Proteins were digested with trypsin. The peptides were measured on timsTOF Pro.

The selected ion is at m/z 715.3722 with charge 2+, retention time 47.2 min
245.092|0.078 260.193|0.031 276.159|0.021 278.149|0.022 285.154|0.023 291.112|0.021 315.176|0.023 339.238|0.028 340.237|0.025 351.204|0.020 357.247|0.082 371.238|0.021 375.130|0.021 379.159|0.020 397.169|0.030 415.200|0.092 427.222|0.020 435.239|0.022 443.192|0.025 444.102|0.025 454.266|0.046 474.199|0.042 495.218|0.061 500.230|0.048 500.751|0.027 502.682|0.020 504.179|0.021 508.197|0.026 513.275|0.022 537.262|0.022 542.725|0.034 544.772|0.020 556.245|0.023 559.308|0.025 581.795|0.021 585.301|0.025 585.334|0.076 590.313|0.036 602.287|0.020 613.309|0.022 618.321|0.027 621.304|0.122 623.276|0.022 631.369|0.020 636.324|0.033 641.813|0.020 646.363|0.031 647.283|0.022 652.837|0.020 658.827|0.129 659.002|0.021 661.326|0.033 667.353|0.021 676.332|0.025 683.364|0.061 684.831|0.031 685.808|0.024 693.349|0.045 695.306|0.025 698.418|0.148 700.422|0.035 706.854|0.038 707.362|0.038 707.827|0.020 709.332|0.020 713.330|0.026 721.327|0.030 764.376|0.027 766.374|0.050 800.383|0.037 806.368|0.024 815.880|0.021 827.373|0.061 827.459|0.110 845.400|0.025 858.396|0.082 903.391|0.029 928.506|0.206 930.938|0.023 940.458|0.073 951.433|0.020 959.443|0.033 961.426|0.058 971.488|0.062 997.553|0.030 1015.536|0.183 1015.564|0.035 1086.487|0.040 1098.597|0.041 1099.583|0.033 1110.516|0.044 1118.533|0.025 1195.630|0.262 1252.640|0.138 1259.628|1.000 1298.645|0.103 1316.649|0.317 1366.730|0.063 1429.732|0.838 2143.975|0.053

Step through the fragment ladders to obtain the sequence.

For the precursor at m/z 715.3722 in charge state 2+, the neutral mass is 1428.730 Da.

y ladder (C-terminus first), start = water + proton (19.018):
y2 260.193: +241.175 = possibly K + L/I (order not shown)
y3 357.247: +97.054 = P
y5 585.334: +228.087 = possibly M + P, or N + N (order not shown)
y6 698.418: +113.084 = L/I
y7 827.459: +129.041 = E
y8 928.506: +101.047 = T
y9 1015.536: +87.030 = S
y11 1259.628: +244.092 = possibly M(+15.99) + P (order not shown)
y12 1316.649: +57.021 = G
Whole peptide (MH+) minus the last y ion: 113.09 = L/I

b ions: N-terminus first, starting mass one proton (1.007):
b ion 415.200: +414.193 = a stretch that the mass alone does not identify
b ion 845.400: +430.200 = a stretch that the mass alone does not identify
b ion 959.443: +114.043 = N

b 959.443 plus y 357.247 differs from the neutral mass plus two protons by 114.05 = N

So far the sequence reads LG[244.092 Da]STELNNP[241.175 Da], with masses in place of the unread parts. L = Leu or Ile.

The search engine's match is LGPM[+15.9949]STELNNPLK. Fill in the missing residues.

244.092 = PM[+15.9949] (calculated 244.088)
241.175 = LK (calculated 241.179)
Whole peptide: calculated 1428.728 Da, measured 1428.730.

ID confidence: 99%
Peaks accounted for:
ion	m/z
y2	260.19
y3	357.25
y5	585.33
y6	698.42
y7	827.46
y8	928.51
y9	1015.54
y10^2	581.80
y11	1259.63
y12	1316.65
y12^2	658.83
b4	415.20
b8	845.40
b9	959.44
y3-H2O	339.24
y4-NH3	454.27
y11-CH4SO	1195.63
y12-H2O	1298.65
b4-CH4SO	351.20
precursor-NH3^2	706.85
precursor	1429.73
precursor-NH3^2 isotope	707.36